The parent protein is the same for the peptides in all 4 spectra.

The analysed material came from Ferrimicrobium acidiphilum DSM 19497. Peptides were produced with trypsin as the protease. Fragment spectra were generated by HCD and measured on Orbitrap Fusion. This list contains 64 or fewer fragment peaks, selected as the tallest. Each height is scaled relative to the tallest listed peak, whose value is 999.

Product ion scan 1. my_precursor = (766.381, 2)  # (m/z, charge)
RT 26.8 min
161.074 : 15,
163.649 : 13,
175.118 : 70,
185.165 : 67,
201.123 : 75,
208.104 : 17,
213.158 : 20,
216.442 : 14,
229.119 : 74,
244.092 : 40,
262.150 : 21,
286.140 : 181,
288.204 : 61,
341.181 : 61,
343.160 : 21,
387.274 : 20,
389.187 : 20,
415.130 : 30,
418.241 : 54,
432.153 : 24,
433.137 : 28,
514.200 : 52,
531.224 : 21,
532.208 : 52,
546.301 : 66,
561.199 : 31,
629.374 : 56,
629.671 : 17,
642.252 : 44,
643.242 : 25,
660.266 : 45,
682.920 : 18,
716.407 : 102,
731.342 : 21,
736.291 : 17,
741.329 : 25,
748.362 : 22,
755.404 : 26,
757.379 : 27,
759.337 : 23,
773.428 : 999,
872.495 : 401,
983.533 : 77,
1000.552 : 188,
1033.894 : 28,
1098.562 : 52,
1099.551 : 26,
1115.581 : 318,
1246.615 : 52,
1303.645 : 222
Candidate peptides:
1) VEGMDQVGSNQVIR (prob. 0.99)
Assigned peaks:
- y1, 175.118
- int VI-CO, 185.165
- a2, 201.123
- int VI, 213.158
- b2, 229.119
- int DQ, 244.092
- b3, 286.140
- y2, 288.204
- int DQV, 343.160
- y3, 387.274
- int GMDQ, 432.153
- int EGMD, 433.137
- b5-H2O, 514.200
- b5, 532.208
- y5, 629.374
- b6-H2O, 642.252
- b6-NH3, 643.242
- b6, 660.266
- y6, 716.407
- a7, 731.342
- b7-H2O, 741.329
- parent-H2O++, 757.379
- b7, 759.337
- y7, 773.428
- y8, 872.495
- y9-NH3, 983.533
- y9, 1000.552
- y10-NH3, 1098.562
- y10, 1115.581
- y11, 1246.615
- y12, 1303.645

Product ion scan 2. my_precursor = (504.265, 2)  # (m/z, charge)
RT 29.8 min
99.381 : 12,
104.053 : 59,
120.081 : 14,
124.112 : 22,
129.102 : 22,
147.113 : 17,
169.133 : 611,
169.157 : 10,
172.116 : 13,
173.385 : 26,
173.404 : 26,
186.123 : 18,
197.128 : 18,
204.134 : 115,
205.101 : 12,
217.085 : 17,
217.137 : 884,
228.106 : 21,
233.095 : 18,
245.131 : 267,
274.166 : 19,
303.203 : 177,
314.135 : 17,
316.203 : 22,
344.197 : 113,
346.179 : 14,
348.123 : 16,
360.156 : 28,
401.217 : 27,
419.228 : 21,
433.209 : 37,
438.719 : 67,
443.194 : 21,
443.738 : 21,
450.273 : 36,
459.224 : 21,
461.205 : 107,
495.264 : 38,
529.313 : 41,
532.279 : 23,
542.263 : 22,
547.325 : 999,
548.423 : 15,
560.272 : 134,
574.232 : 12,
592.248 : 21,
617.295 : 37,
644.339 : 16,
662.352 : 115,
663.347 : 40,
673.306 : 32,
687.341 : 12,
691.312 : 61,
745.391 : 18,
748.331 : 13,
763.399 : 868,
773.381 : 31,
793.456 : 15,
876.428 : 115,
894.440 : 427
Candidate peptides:
1) IMTDPFVGK (prob. 0.99)
Assigned peaks:
- immonium M, 104.053
- immonium F, 120.081
- y1-H2O, 129.102
- y1, 147.113
- y2-H2O, 186.123
- y2, 204.134
- int MT-CO, 205.101
- a2, 217.137
- int MT, 233.095
- b2, 245.131
- y5++, 274.166
- y3, 303.203
- int TDP, 314.135
- int PFV, 344.197
- b3, 346.179
- int MTD, 348.123
- int DPF, 360.156
- int PFVG, 401.217
- a4, 433.209
- y8-H2O++, 438.719
- b4-H2O, 443.194
- y4, 450.273
- int DPFV, 459.224
- b4, 461.205
- parent-H2O++, 495.264
- y5, 547.325
- y6-H2O, 644.339
- y6, 662.352
- y7-H2O, 745.391
- y7, 763.399
- y8-H2O, 876.428
- y8, 894.440

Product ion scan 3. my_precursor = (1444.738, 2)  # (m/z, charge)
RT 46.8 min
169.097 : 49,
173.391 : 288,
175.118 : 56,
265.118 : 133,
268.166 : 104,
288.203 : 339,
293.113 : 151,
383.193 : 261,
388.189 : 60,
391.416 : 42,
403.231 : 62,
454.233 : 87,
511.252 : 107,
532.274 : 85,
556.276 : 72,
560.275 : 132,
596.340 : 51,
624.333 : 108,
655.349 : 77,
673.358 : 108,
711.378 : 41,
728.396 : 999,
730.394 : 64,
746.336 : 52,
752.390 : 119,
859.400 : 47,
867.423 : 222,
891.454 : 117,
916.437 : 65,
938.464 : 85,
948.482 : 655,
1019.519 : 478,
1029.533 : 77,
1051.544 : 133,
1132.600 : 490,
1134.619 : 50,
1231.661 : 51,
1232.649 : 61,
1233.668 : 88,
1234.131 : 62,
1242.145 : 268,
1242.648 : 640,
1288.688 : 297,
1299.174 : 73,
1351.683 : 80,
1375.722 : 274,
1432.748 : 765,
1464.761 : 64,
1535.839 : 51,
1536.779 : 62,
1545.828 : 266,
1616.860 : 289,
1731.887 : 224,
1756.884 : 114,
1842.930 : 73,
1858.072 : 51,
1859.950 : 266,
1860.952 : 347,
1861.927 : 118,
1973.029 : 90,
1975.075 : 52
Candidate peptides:
1) EYIPAVDAGIQDALGSGVLAGYPVEDLR (prob. 0.99)
Assigned peaks:
- int PA, 169.097
- y1, 175.118
- a2, 265.118
- int PAV, 268.166
- y2, 288.203
- b2, 293.113
- int PAVD, 383.193
- b3-H2O, 388.189
- y3, 403.231
- int PAVDA, 454.233
- int PAVDAG, 511.252
- y4, 532.274
- b5-H2O, 556.276
- b6-H2O, 655.349
- b6, 673.358
- y6-NH3, 711.378
- y6, 728.396
- y7, 891.454
- b9, 916.437
- y8, 948.482
- y9, 1019.519
- b10, 1029.533
- y10, 1132.600
- y11, 1231.661
- y25++, 1242.145
- y25++ M+1, 1242.648
- y12, 1288.688
- y13, 1375.722
- y14, 1432.748
- y15, 1545.828
- y16, 1616.860
- y17, 1731.887
- b18, 1756.884
- y18-NH3, 1842.930
- y18, 1859.950
- y18 M+1, 1860.952
- y19, 1973.029

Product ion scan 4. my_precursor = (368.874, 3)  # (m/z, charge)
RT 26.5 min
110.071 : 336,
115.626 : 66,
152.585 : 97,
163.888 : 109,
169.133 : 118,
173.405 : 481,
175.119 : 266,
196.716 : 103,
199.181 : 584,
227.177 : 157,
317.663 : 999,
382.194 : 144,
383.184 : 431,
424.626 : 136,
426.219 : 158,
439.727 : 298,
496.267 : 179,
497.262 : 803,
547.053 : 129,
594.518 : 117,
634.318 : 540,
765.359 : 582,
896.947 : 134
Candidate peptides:
1) ILLMHANHR (prob. 0.99)
Assigned peaks:
- immonium H, 110.071
- y1, 175.119
- a2, 199.181
- b2, 227.177
- y5++, 317.663
- int LMH, 382.194
- y6++, 383.184
- y3, 426.219
- y7++, 439.727
- y8++, 496.267
- y4, 497.262
- y5, 634.318
- y6, 765.359

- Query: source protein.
  Elongation factor G (fusA2, A0A0D8FXL9).

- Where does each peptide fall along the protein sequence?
  IMTDPFVGK (317-325), ILLMHANHR (356-364), EYIPAVDAGIQDALGSGVLAGYPVEDLR (538-565), VEGMDQVGSNQVIR (632-645).

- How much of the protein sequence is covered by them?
  60 of its 695 residues (9%).